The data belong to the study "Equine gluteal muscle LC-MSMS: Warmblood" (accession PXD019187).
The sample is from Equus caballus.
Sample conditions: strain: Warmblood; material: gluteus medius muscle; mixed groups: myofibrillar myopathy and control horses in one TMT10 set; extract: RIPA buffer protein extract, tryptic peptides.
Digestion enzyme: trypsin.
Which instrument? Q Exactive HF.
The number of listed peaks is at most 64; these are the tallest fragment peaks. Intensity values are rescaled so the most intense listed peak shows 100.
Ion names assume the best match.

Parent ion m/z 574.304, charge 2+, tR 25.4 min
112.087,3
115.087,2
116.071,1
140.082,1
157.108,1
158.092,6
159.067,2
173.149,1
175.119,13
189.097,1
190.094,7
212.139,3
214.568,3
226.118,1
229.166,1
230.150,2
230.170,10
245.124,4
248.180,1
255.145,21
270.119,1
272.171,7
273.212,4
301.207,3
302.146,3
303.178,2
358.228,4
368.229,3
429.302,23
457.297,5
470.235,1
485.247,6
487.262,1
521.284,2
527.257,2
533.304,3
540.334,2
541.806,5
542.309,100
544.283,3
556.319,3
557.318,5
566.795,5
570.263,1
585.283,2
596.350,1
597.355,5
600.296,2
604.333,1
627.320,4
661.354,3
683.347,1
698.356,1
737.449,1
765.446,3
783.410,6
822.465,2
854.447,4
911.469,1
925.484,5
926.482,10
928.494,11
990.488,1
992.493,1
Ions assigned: 175.119 y1, 487.262 y5, 544.283 y6, 301.207 b1, 358.228 b2, 457.297 b3, 604.333 b4, 661.354 b5, 157.108 y1-H2O, 158.092 y1-NH3, 245.124 y2-NH3, 302.146 y3-NH3, 470.235 y5-NH3, 527.257 y6-NH3, 627.320 y7-CH4SO, 783.410 y9-CH4SO, 540.334 b4-CH4SO, 597.355 b5-CH4SO, 765.446 b7-CH4SO, 822.465 b8-CH4SO, 273.212 a1, 429.302 a3, 542.309 p-CH4SO++, 226.118 internal GPA, 112.087 Imm-R-NH3, 230.170 tag ion
What it could be: {"(+229.16)-AGVM(+15.99)GPAGSR": 0.99}
Theoretical neutral mass: 1146.6018 Da
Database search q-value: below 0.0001
Organism: Equus caballus